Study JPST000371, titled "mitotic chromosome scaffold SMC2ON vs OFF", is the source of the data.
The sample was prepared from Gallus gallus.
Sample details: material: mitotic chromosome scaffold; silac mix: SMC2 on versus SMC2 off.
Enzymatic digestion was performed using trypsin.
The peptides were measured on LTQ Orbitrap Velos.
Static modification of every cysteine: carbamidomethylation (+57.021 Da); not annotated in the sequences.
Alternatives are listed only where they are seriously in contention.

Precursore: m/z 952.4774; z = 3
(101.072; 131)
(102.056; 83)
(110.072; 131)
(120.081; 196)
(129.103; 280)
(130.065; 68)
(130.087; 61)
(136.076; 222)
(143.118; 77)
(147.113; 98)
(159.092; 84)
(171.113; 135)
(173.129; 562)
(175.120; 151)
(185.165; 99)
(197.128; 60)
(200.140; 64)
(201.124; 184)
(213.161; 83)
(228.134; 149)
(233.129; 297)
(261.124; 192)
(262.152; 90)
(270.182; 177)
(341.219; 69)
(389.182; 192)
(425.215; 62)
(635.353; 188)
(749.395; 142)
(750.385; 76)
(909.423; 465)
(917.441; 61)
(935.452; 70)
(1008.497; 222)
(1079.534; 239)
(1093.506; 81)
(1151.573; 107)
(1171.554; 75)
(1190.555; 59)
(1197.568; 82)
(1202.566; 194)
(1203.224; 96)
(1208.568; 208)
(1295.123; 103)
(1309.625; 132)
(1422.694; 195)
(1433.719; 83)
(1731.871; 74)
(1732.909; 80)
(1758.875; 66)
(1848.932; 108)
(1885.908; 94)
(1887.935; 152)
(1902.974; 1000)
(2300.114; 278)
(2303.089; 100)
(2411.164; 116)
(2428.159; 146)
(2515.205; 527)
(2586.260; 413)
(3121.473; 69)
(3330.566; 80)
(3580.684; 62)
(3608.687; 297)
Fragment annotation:
y1 +R	175.120
y2 +S	262.152
y3 +Y	425.215
y5 +PL	635.353
y6 +N	749.395
y7 +C	909.423
y8 +V	1008.497
y9 +A	1079.534
y10 +E	1208.568
y11 +T	1309.625
y12 +L	1422.694
y20	2300.114
y21 +Q	2428.159
y22 +S	2515.205
y23 +A	2586.260
b2 +LG	171.113
b3 +V	270.182
b4 +A	341.219
b14	1433.719
y10-H2O	1190.555
y21-NH3	2411.164
b17-H2O	1758.875
a2	143.118
int(IV-CO)	185.165
int(IV)	213.161
int(GVA)	228.134
imm. Q	101.072
imm. E	102.056
imm. H	110.072
imm. Y	136.076
Leading candidate: LGVASQGCVDHPIVLTEAVCNPLYSR
How sure: confident, 99%
Mods: only the fixed ones; Molecular formula: C123H199N35O39S2; Error: -0.1 ppm; Share of listed intensity explained: 49%; Bond coverage: 16 of 25; From protein: Actin-related protein 5 (ACTR5, Q5ZJA4); Location: 122-147; Precursor neutral mass: 2854.410 Da; Order not fixed by the main ion series: L1-G2, G7-V14, P22-L23